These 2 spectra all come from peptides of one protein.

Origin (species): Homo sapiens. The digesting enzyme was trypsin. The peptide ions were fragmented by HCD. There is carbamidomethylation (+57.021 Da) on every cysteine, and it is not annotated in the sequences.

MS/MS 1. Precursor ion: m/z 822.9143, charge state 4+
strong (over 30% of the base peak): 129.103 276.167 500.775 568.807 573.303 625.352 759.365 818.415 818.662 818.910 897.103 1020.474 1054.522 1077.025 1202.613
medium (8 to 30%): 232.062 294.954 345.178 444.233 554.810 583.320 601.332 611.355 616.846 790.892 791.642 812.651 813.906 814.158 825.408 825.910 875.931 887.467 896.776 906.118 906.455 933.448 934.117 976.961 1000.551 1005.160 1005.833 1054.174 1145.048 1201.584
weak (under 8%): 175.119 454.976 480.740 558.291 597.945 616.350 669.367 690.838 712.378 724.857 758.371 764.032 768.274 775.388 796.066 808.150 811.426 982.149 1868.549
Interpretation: KTDKQPITSHLSSDTTTSGTSDLKGEPAETR
Probability correct: 0.99
Alternative assignments: n/a
Peak labels:
- y1, 175.119
- y2, 276.167
- b3, 345.178
- y8++, 444.233
- y9++, 500.775
- y10++, 558.291
- b10++, 568.807
- y5, 573.303
- b5-H2O, 583.320
- b5, 601.332
- b11-H2O++, 616.350
- b11-NH3++, 616.846
- b11++, 625.352
- b13++, 712.378
- y7, 759.365
- y22+++, 764.032
- y30++++, 790.892
- b15-H2O++, 811.426
- prec-H2O++++, 818.415
- prec-NH3++++, 818.662
- prec-NH3++++ isotope, 818.910
- y16++, 825.408
- y16++ isotope, 825.910
- y17++, 875.931
- y8, 887.467
- y26+++, 896.776
- b26+++, 906.118
- b26+++ isotope, 906.455
- y18++, 933.448
- y19++, 976.961
- y28+++, 982.149
- y9, 1000.551
- b29+++, 1005.160
- y20++, 1020.474
- y30+++, 1054.174
- y21++, 1077.025
- b22++, 1145.048
- b23++, 1201.584
- y11, 1202.613

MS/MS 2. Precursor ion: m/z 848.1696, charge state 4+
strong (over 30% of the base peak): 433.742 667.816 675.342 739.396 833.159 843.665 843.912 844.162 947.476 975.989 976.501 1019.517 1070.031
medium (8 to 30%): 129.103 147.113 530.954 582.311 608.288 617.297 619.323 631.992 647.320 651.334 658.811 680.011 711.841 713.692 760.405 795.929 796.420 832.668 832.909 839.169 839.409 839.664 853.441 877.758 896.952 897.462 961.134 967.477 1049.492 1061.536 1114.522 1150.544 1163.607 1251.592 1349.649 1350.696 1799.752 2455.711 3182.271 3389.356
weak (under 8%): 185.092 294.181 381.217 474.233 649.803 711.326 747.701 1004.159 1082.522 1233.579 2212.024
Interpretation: [-17.0265]-QPITSHLSSDTTTSGTSDLKGEPAETRVESFK
Probability correct: 0.99
Alternative assignments: n/a
Peak labels:
- y1-H2O, 129.103
- y1, 147.113
- y2, 294.181
- y3, 381.217
- y7++, 433.742
- y14+++, 530.954
- y10++, 582.311
- b12-H2O++, 617.297
- a6, 619.323
- y17+++, 631.992
- b6, 647.320
- b13-H2O++, 667.816
- y12++, 675.342
- y19+++, 680.011
- b14-H2O++, 711.326
- y20+++, 713.692
- y13++, 739.396
- b7, 760.405
- y14++, 795.929
- prec-H2O++++, 843.665
- prec-NH3++++, 843.912
- prec-NH3++++ isotope, 844.162
- y15++, 853.441
- y16++, 896.952
- y17++, 947.476
- y18-NH3++, 967.477
- y18++, 975.989
- y19++, 1019.517
- b10, 1049.492
- y20-NH3++, 1061.536
- y20++, 1070.031
- b11, 1150.544
- y10, 1163.607
- b12-H2O, 1233.579
- b12, 1251.592
- y12, 1349.649

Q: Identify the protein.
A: Phosphatase and actin regulator 2 (PHACTR2, O75167).

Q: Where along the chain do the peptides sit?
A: KTDKQPITSHLSSDTTTSGTSDLKGEPAETR (269-299), QPITSHLSSDTTTSGTSDLKGEPAETRVESFK (273-304).

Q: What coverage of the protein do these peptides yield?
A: covered=36; length=634 residues; coverage=6%